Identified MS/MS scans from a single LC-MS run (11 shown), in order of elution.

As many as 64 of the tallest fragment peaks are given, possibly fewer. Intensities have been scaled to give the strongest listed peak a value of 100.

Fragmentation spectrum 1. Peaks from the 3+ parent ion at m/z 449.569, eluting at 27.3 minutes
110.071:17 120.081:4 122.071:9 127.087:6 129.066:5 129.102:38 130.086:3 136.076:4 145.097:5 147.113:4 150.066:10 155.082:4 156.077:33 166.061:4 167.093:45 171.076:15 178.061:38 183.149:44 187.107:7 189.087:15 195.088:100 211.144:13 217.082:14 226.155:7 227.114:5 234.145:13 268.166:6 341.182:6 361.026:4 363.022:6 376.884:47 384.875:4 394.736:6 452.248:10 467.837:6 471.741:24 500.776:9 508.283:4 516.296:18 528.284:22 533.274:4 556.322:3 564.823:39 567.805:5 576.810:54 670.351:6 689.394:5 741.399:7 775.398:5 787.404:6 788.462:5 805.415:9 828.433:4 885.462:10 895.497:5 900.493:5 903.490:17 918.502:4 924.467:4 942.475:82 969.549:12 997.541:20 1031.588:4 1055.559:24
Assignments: 110.071 (immonium H); 156.077 (y1); 167.093 (a2); 183.149 (int. PL-CO); 195.088 (b2); 211.144 (int. PL); 227.114 (y2); 268.166 (int. PLG); 384.875 (y12+++); 471.741 (y10++); 528.284 (y11++); 567.805 (y12-H2O++); 576.810 (y12++); 741.399 (y7); 828.433 (y8); 885.462 (y9); 924.467 (y10-H2O); 942.475 (y10); 1055.559 (y11)
Possible peptides:
1. GHPLGGSGSRITAH [99%]
Elemental formula: C56H91N21O18; Calculated monoisotopic mass: 1345.6851 Da; Explained intensity: 52%; Bond coverage: 8 of 13; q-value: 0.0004; Organism: Homo sapiens; Precursor neutral mass: 1345.685 Da
Further peaks fit a co-eluting peptide: TDPKDVARVESK (3+, m/z 448.91): 147.113 (y1); 217.082 (b2); 234.145 (y2); 689.394 (y6); 788.462 (y7); 903.490 (y8); 1031.588 (y9)

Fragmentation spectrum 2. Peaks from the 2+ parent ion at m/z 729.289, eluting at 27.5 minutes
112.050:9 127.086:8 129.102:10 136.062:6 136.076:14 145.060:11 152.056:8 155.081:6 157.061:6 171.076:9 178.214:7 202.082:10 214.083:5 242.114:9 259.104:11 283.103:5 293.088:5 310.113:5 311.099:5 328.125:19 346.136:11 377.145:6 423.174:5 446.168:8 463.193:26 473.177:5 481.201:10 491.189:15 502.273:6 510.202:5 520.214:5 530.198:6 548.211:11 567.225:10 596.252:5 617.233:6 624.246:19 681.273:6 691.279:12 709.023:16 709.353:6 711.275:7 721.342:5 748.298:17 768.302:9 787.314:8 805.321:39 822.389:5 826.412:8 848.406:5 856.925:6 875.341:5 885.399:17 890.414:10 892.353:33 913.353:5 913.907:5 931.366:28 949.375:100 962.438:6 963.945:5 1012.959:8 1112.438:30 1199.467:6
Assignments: 136.076 (immonium Y); 145.060 (b2); 202.082 (b3); 259.104 (b4); 328.125 (b5-H2O); 346.136 (b5); 463.193 (y4); 491.189 (b6-H2O); 520.214 (y5); 548.211 (b7-H2O); 691.279 (y8); 748.298 (y9); 787.314 (y10-H2O); 805.321 (y10); 892.353 (y11); 931.366 (y12-H2O); 949.375 (y12); 1112.438 (y13); 1199.467 (y14)
Possible peptides:
1. SGGGSYGSGGGGGGHGSY [99%]
Elemental formula: C58H80N20O25; Calculated monoisotopic mass: 1456.5603 Da; Explained intensity: 55%; Bond coverage: 11 of 17; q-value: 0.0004; Organism: Homo sapiens; Precursor neutral mass: 1456.563 Da

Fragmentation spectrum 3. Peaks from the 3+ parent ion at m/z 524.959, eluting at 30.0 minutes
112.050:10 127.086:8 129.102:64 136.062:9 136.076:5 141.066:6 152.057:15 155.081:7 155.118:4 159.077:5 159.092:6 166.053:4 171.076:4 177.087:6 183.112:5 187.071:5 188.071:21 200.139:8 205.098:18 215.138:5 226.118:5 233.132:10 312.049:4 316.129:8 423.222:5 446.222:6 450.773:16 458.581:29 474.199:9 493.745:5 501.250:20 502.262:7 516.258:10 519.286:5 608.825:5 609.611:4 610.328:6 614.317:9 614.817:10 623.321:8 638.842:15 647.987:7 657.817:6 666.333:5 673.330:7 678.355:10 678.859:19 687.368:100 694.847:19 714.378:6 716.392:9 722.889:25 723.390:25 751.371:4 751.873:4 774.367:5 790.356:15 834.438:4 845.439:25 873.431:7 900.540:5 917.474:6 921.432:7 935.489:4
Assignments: 129.102 (y1-H2O); 183.112 (b2-NH3); 200.139 (b2); 226.118 (int. APG); 450.773 (y7++); 458.581 (y12+++); 474.199 (int. PGFGD); 519.286 (parent-NH3+++); 610.328 (y10++); 638.842 (y11++); 673.330 (b7); 678.355 (y12-H2O++); 678.859 (y12-NH3++); 687.368 (y12++); 714.378 (y13-NH3++); 722.889 (y13++); 723.390 (y13++ isotope); 900.540 (y7)
Possible peptides:
1. KAPGFGDNRKNQLK [90%]
Elemental formula: C68H113N23O20; Calculated monoisotopic mass: 1571.8532 Da; Explained intensity: 49%; Bond coverage: 5 of 13; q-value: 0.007; Organism: Homo sapiens; Precursor neutral mass: 1571.855 Da

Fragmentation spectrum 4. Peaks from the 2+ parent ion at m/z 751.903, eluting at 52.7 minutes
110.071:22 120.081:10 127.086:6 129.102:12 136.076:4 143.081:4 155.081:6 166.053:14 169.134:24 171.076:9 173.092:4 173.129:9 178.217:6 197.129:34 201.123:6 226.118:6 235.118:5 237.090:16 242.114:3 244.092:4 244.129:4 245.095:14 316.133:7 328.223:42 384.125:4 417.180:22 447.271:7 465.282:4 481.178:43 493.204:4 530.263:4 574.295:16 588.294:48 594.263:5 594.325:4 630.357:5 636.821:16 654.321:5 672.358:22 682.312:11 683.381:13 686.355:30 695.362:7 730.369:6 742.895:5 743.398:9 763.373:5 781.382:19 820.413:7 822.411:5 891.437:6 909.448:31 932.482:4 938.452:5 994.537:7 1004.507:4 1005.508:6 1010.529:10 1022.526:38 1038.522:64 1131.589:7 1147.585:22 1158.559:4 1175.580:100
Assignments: 110.071 (immonium H); 169.134 (int. PV-CO); 197.129 (int. PV); 235.118 (int. HP); 244.092 (b2); 328.223 (y3); 447.271 (y4-H2O); 465.282 (y4); 493.204 (int. PEEH); 588.294 (b10++); 594.325 (y5); 630.357 (y11++); 636.821 (b11++); 683.381 (b6); 686.355 (b12++); 742.895 (parent-H2O++); 743.398 (parent-H2O++ isotope); 820.413 (y7); 1010.529 (a9); 1038.522 (b9); 1147.585 (a10); 1158.559 (b10-NH3); 1175.580 (b10)
Possible peptides:
1. NELRVAPEEHPVL [99%]
Elemental formula: C66H107N19O21; Calculated monoisotopic mass: 1501.7889 Da; Explained intensity: 53%; Bond coverage: 7 of 12; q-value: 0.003; Precursor neutral mass: 1501.791 Da

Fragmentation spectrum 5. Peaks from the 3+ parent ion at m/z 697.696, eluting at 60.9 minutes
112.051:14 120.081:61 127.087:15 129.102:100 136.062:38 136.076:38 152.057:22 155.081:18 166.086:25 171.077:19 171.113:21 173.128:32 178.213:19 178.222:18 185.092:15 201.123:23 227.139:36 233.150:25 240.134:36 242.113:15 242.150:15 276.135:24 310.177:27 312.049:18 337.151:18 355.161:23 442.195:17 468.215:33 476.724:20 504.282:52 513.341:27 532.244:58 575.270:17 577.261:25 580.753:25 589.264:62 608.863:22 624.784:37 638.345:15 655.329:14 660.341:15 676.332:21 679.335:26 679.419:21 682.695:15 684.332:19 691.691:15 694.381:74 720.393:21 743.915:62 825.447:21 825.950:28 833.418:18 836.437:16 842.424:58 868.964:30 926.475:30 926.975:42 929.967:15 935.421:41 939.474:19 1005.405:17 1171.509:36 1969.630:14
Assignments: 136.076 (immonium Y); 233.150 (y2); 240.134 (b2); 337.151 (b3-H2O); 355.161 (b3); 442.195 (b4); 691.691 (parent-H2O+++); 694.381 (y13++); 743.915 (y14++); 825.447 (y15++); 825.950 (y15++ isotope); 868.964 (y16++); 926.475 (y17++); 926.975 (y17++ isotope); 929.967 (b17++)
Possible peptides:
1. [Gln->pyro-Glu]-QKDSYVGDEAQSKRGILTL [90%]
Elemental formula: C90H147N25O32; Calculated monoisotopic mass: 2090.0644 Da; Explained intensity: 26%; Bond coverage: 6 of 18; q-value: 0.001; Precursor neutral mass: 2090.066 Da

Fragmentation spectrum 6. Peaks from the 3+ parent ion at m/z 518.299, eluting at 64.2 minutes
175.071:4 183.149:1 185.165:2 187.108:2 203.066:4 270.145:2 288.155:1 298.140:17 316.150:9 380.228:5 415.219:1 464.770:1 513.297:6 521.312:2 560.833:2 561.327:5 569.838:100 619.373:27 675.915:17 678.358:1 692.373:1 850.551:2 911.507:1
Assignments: 175.071 (a2); 203.066 (b2); 288.155 (a3); 298.140 (b3-H2O); 316.150 (b3); 415.219 (b4); 464.770 (y8++); 521.312 (y9++); 560.833 (y10-H2O++); 561.327 (y10-NH3++); 569.838 (y10++); 619.373 (y11++); 675.915 (y12++); 911.507 (y8-NH3)
Possible peptides:
1. DSLVPIGRGQRELI [90%]
Elemental formula: C67H117N21O21; Calculated monoisotopic mass: 1551.8733 Da; Explained intensity: 89%; Bond coverage: 5 of 13; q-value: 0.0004; Organism: Homo sapiens; Precursor neutral mass: 1551.875 Da

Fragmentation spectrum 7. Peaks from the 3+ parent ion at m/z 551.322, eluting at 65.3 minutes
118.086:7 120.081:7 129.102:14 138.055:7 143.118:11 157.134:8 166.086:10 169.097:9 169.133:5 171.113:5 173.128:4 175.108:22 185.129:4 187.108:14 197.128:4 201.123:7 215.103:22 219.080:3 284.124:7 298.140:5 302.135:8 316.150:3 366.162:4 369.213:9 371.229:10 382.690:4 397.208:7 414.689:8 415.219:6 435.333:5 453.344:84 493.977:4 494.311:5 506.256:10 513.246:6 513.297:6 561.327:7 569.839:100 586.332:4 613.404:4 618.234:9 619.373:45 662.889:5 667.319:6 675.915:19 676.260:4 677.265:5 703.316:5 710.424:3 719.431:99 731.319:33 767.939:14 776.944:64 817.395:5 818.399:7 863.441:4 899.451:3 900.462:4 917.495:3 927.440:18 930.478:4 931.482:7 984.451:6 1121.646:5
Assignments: 143.118 (int. IG-CO); 169.133 (int. VP-CO); 171.113 (int. IG); 173.128 (int. SL-CO); 187.108 (a2); 197.128 (int. VP); 201.123 (int. SL); 215.103 (b2); 284.124 (b3-H2O); 298.140 (int. DSL-H2O); 302.135 (b3); 316.150 (int. DSL); 397.208 (b4-H2O); 415.219 (b4); 561.327 (y10-NH3++); 569.839 (y10++); 619.373 (y11++); 675.915 (y12++); 710.424 (y13-H2O++); 719.431 (y13++); 767.939 (y14-H2O++); 776.944 (y14++); 1121.646 (y10-NH3)
Possible peptides:
1. VDSLVPIGRGQRELI [90%]
Elemental formula: C72H126N22O22; Calculated monoisotopic mass: 1650.9417 Da; Explained intensity: 55%; Bond coverage: 5 of 14; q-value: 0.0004; Organism: Homo sapiens; Precursor neutral mass: 1650.944 Da

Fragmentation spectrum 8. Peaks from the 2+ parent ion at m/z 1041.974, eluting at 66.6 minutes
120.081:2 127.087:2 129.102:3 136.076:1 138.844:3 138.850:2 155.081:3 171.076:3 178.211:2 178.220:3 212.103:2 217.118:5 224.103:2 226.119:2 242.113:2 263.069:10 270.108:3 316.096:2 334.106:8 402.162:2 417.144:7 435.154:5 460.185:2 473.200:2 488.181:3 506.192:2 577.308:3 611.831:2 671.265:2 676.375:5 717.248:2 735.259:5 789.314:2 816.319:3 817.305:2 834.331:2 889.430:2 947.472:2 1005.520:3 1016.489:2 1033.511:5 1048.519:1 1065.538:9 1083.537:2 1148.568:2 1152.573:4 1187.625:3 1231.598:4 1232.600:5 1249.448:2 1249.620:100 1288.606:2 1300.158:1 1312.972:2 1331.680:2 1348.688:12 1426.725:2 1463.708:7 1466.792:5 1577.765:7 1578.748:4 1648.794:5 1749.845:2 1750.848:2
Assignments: 120.081 (immonium F); 136.076 (immonium Y); 217.118 (y2); 263.069 (b2); 270.108 (b3-CH4SO); 316.096 (b3-H2O); 334.106 (b3); 402.162 (int. TAND); 417.144 (b4-H2O); 435.154 (b4); 488.181 (b5-H2O); 506.192 (b5); 577.308 (y5); 671.265 (b7-CH4SO); 676.375 (y6); 717.248 (b7-H2O); 735.259 (b7); 816.319 (b8-H2O); 817.305 (b8-NH3); 834.331 (b8); 1048.519 (y9-NH3); 1065.538 (y9); 1152.573 (y10); 1232.600 (y11-NH3); 1249.620 (y11); 1348.688 (y12); 1463.708 (y13); 1577.765 (y14); 1648.794 (y15); 1749.845 (y16); 1750.848 (y16 isotope)
Possible peptides:
1. M[Oxidation]DATANDVPSPYEVRGFPT [99%]
Elemental formula: C90H135N23O32S; Calculated monoisotopic mass: 2081.9364 Da; Explained intensity: 75%; Bond coverage: 12 of 18; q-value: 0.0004; Organism: Homo sapiens; Precursor neutral mass: 2081.933 Da

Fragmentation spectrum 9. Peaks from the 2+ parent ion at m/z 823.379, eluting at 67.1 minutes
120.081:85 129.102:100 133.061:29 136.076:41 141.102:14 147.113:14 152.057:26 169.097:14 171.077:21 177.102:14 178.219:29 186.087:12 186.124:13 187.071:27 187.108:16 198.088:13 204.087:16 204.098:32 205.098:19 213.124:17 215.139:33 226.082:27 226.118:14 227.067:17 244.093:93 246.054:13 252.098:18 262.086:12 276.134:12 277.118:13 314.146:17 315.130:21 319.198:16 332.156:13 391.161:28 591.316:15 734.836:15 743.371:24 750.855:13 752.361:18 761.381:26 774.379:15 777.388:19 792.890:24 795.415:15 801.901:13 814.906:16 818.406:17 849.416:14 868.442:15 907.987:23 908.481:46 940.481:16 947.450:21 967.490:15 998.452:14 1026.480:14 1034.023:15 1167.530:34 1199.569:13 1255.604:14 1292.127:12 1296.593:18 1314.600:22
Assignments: 120.081 (immonium F); 136.076 (immonium Y); 186.087 (y2-H2O); 187.071 (y2-NH3); 204.098 (y2); 226.082 (b2-H2O); 227.067 (b2-NH3); 244.093 (b2); 314.146 (y3-H2O); 315.130 (y3-NH3); 332.156 (y3); 391.161 (b3); 743.371 (b6-H2O); 761.381 (b6); 818.406 (b7); 947.450 (b8); 998.452 (y9); 1167.530 (b10); 1255.604 (y11); 1296.593 (b11-H2O); 1314.600 (b11)
Possible peptides:
1. DQFEKLGEYGFQNA [99%]
Elemental formula: C74H104N18O25; Calculated monoisotopic mass: 1644.7420 Da; Explained intensity: 42%; Bond coverage: 9 of 13; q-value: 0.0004; Organism: Bos taurus; Precursor neutral mass: 1644.743 Da

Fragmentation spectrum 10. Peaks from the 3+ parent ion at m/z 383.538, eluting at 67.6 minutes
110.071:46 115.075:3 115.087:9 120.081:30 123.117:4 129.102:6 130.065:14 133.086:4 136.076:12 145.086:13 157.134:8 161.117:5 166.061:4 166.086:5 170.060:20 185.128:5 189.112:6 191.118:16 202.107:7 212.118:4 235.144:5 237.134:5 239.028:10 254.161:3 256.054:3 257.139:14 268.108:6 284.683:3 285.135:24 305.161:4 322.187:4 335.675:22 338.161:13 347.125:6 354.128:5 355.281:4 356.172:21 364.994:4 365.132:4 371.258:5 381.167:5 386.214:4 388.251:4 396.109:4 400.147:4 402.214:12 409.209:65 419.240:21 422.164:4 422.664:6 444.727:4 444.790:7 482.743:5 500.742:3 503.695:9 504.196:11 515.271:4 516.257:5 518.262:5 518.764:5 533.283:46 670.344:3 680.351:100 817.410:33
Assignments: 110.071 (immonium H); 120.081 (immonium F); 157.134 (a2); 166.086 (y1); 185.128 (b2); 254.161 (int. PR); 257.139 (int. FH-CO); 285.135 (int. FH); 305.161 (y2-NH3); 322.187 (y2); 356.172 (int. AFH); 402.214 (y3-NH3); 409.209 (y6++); 419.240 (y3); 482.743 (y7++); 515.271 (y4-H2O); 516.257 (y4-NH3); 518.262 (y8++); 518.764 (y8++ isotope); 533.283 (y4); 680.351 (y5); 817.410 (y6)
Possible peptides:
1. IAFHFNPRF [99%]
Elemental formula: C57H77N15O11; Calculated monoisotopic mass: 1147.5927 Da; Explained intensity: 62%; Bond coverage: 8 of 8; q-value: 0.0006; Precursor neutral mass: 1147.592 Da

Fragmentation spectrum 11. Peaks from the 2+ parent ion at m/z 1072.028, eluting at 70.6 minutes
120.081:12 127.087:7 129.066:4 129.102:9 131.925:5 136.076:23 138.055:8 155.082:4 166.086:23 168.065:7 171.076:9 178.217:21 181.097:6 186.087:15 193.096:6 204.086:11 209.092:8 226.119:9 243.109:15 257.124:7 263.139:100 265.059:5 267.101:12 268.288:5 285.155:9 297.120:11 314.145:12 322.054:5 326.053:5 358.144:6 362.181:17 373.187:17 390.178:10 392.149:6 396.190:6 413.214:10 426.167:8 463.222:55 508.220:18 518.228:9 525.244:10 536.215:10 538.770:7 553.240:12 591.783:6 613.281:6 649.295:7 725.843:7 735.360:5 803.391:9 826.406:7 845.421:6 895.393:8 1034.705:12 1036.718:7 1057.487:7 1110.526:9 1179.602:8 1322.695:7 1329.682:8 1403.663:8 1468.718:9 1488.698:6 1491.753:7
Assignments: 120.081 (immonium F); 129.066 (b2); 136.076 (immonium Y); 166.086 (y1); 243.109 (b3); 263.139 (y2); 285.155 (int. VGQ); 314.145 (int. GQQ); 362.181 (a4); 373.187 (y3-H2O); 390.178 (b4); 413.214 (int. VGQQ); 525.244 (a5); 536.215 (b5-NH3); 553.240 (b5); 649.295 (b6-NH3); 895.393 (b8); 1110.526 (b10); 1468.718 (b14)
Possible peptides:
1. AGNFYINDKSTGSIVGQQPF [90%]
Elemental formula: C96H143N25O31; Calculated monoisotopic mass: 2142.0382 Da; Explained intensity: 44%; Bond coverage: 9 of 19; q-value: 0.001; Organism: Homo sapiens; Precursor neutral mass: 2142.041 Da

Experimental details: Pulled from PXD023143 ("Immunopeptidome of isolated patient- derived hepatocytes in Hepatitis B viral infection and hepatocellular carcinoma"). The sample was prepared from Homo sapiens. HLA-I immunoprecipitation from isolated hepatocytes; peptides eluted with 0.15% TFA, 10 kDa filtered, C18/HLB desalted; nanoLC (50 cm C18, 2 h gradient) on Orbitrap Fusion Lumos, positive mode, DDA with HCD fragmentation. Recorded for this sample: extract: HLA-I bound peptides (immunoprecipitation). The peptides were measured without protease digestion. Spectra from Orbitrap Fusion Lumos, fragmentation method HCD.